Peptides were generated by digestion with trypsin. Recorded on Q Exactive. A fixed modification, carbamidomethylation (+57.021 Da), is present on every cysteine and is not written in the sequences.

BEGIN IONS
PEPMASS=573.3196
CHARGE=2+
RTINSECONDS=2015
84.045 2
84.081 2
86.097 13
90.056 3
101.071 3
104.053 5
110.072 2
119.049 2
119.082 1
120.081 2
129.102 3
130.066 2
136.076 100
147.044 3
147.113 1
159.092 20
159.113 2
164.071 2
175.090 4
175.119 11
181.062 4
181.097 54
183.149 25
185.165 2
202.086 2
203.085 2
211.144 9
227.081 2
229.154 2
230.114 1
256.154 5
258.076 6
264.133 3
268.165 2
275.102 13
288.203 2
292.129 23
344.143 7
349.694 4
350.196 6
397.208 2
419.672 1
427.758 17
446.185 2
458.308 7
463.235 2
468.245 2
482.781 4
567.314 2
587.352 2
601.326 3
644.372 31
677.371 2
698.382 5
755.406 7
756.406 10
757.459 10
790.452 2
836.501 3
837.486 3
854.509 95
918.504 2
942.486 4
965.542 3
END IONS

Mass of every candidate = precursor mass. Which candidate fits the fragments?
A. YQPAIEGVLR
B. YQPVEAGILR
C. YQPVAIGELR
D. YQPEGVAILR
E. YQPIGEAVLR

Best fit: E

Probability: 0.99
Fragment assignments: y1 +R (175.119), y2 +L (288.203), y4 +AV (458.308), y5 +E (587.352), y6 +G (644.372), y7 +I (757.459), y8 +P (854.509), y8++ (427.758), b2 +YQ (292.129), y8-H2O (836.501), y8-NH3 (837.486), y9-NH3 (965.542), y9-H2O++ (482.781), b2-NH3 (275.102), a2 (264.133), int. PI-CO (183.149), int. PI (211.144), int. PIG (268.165), int. PIGE (397.208), int. PIGEA (468.245), int. PIGEAV (567.314), E-H2O immonium (84.045), L/I immonium (86.097), Q immonium (101.071), Y immonium (136.076)